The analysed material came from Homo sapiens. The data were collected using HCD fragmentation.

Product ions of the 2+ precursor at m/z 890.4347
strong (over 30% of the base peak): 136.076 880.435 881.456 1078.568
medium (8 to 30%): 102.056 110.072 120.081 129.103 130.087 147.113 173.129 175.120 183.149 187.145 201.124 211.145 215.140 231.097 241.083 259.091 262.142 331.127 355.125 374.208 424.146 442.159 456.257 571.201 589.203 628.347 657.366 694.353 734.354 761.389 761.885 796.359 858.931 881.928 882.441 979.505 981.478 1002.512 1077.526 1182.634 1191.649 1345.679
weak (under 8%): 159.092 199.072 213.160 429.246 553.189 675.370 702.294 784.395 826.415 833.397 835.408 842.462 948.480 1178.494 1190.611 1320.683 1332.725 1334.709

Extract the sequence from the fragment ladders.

With m/z 890.4347 and charge 2+, the precursor has a neutral mass of 1778.855 Da.

y ladder from the C-terminus, baseline water + proton = 19.018:
y1 147.113: +128.095 = K
y2 262.142: +115.029 = D
y ion 694.353: +432.211 = residues not identified by this step
y ion 880.435: +186.082 = W
y ion 979.505: +99.070 = V
y ion 1078.568: +99.063 = V
y ion 1191.649: +113.081 = L/I
y ion 1320.683: +129.034 = E
Subtract the last y ion from the whole peptide (MH+): 459.18 = residues not identified by this step

b series read N-terminus first; origin at a proton (1.007):
b2 259.091: +258.084 = maybe E + E
b ion 589.203: +330.112 = residues not identified by this step
b ion 702.294: +113.091 = L/I

Given the precursor mass, the b ion at 259.091 and the y ion at 1320.683 break bonds that are 201.10 apart: residues not identified by this step

So far the sequence reads [258.084 Da][201.10 Da]ELVVW[432.211 Da]DK, with masses in place of the unread parts. L stands for leucine or isoleucine, which have the same mass.

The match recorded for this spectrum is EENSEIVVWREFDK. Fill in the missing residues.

- EE: calculated 258.085, observed 258.084
- NS: calculated 201.075, observed 201.10
- REF: calculated 432.212, observed 432.211
The peptide's calculated mass is 1778.848 Da.

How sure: secure, 99%
Explained peaks:
* 102.056 = a1
* 120.081 = imm F
* 129.103 = y1-H2O
* 130.087 = y1-NH3
* 147.113 = y1
* 159.092 = imm W
* 231.097 = a2
* 241.083 = b2-H2O
* 259.091 = b2
* 262.142 = y2
* 331.127 = internal-ENS
* 355.125 = b3-H2O
* 442.159 = b4-H2O
* 571.201 = b5-H2O
* 589.203 = b5
* 694.353 = y5
* 702.294 = b6
* 761.389 = y12++
* 761.885 = y12++ isotope
* 880.435 = y6
* 881.928 = precursor-NH3++
* 979.505 = y7
* 1078.568 = y8
* 1191.649 = y9
* 1320.683 = y10